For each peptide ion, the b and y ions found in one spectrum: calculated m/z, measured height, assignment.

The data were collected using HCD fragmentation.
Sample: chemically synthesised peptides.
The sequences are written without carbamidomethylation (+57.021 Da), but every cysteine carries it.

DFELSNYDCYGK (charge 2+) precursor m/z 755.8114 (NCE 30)
<147.113, 167> [y1]  <204.134, 164> [y2]  <263.103, 999> [b2]  <367.198, 358> [y3]  <392.145, 859> [b3]
<403.163, 74> [y6²⁺]  <505.229, 121> [b4]  <527.228, 424> [y4]  <592.261, 42> [b5]  <642.255, 547> [y5]
<805.319, 425> [y6]  <919.361, 306> [y7]  <1006.393, 999> [y8]  <1119.478, 511> [y9]  <1248.520, 196> [y10]

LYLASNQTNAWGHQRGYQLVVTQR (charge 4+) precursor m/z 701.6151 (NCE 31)
<175.119, 123> [y1]  <277.155, 999> [b2]  <390.239, 200> [b3]  <503.294, 127> [y4]  <602.362, 69> [y5]
<672.017, 117> [y17³⁺]  <674.378, 221> [y11²⁺]  <714.703, 71> [y18³⁺]  <742.908, 145> [y12²⁺]  <752.718, 180> [y19³⁺]
<771.418, 617> [y13²⁺]  <781.728, 657> [y20³⁺]  <805.407, 739> [y21³⁺]  <843.102, 577> [y22³⁺]  <864.458, 361> [y14²⁺]
<899.977, 271> [y15²⁺]  <956.998, 311> [y16²⁺]  <1007.522, 494> [y17²⁺]  <1071.551, 170> [y18²⁺]  <1172.089, 125> [y20²⁺]

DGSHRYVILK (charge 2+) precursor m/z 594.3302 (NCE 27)
<147.113, 659> [y1]  <260.197, 498> [y2]  <373.281, 67> [y3]  <408.193, 205> [b7²⁺]  <464.735, 424> [b8²⁺]
<521.277, 320> [b9²⁺]  <536.817, 675> [y9²⁺]  <791.514, 370> [y6]  <815.379, 215> [b7]  <928.464, 999> [b8]
<1041.548, 653> [b9]

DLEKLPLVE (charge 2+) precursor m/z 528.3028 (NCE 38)
<148.060, 999> [y1]  <229.118, 253> [b2]  <247.129, 410> [y2]  <348.700, 56> [b6²⁺]  <358.161, 160> [b3]
<360.213, 9> [y3]  <457.266, 237> [y4]  <486.256, 165> [b4]  <570.350, 36> [y5]  <599.340, 592> [b5]
<696.393, 248> [b6]  <698.445, 46> [y6]  <809.477, 270> [b7]  <827.487, 33> [y7]  <908.545, 16> [b8]

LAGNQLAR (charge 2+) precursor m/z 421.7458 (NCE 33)
<175.119, 503> [y1]  <185.128, 229> [b2]  <242.150, 46> [b3]  <246.156, 167> [y2]  <359.240, 88> [y3]
<487.299, 96> [y4]  <601.342, 148> [y5]  <658.363, 999> [y6]  <729.400, 679> [y7]

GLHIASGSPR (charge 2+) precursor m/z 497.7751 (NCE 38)
<171.113, 126> [b2]  <175.119, 283> [y1]  <272.172, 186> [y2]  <290.166, 323> [b6²⁺]  <308.172, 583> [b3]
<412.722, 171> [y8²⁺]  <503.257, 192> [y5]  <574.294, 999> [y6]  <687.378, 577> [y7]  <824.437, 76> [y8]

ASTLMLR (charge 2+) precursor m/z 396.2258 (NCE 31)
<159.076, 166> [b2]  <175.119, 270> [y1]  <260.124, 12> [b3]  <266.667, 109> [y4²⁺]  <288.203, 248> [y2]
<419.243, 999> [y3]  <532.328, 757> [y4]  <633.375, 640> [y5]  <720.407, 245> [y6]